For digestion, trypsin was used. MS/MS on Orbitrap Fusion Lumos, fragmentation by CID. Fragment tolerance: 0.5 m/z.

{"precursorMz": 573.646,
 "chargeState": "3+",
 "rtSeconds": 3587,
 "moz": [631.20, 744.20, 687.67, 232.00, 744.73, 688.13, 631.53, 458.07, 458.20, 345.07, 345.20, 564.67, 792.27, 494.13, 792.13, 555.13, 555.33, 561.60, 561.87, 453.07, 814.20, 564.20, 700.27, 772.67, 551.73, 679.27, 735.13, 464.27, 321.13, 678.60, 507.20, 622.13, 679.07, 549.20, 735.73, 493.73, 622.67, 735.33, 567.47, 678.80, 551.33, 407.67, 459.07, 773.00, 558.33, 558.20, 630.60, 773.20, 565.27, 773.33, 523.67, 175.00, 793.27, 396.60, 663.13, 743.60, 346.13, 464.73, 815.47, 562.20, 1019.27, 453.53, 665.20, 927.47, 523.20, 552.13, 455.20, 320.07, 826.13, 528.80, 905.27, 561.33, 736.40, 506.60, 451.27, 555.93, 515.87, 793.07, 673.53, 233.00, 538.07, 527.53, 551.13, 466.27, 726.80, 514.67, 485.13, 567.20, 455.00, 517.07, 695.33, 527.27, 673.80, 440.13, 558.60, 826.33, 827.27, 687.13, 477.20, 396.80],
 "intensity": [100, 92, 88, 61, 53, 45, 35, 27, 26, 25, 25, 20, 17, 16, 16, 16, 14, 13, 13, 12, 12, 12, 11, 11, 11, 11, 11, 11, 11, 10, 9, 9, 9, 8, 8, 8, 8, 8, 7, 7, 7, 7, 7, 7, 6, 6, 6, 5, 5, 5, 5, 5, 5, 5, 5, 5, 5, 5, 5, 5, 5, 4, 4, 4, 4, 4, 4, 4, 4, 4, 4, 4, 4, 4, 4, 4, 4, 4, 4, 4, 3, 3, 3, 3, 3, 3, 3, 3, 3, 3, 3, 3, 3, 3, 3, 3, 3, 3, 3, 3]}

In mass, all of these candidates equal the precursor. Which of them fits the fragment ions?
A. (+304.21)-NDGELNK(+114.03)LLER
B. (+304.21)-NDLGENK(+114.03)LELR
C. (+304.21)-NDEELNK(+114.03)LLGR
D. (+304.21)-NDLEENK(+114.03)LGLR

(+304.21)-NDEELNK(+114.03)LLGR, candidate C.

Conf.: 90%
Assigned peaks: y1+ (175.00), y2+ (232.00), y3+ (345.07), y6++ (407.67), y4-H2O+ (440.13), b5++ (453.07), y4+ (458.07), y7++ (464.27), b7-H2O++ (622.13), b7++ (631.20), b3+ (663.13), b8-NH3++ or b8-H2O++ (679.27), b8++ (687.67), y5+ (700.27), b9++ (744.20), b10++ (772.67), b4+ (792.27), b4+ isotope (793.07), y6+ (814.20), b5+ (905.27), y7+ (927.47), b6+ (1019.27)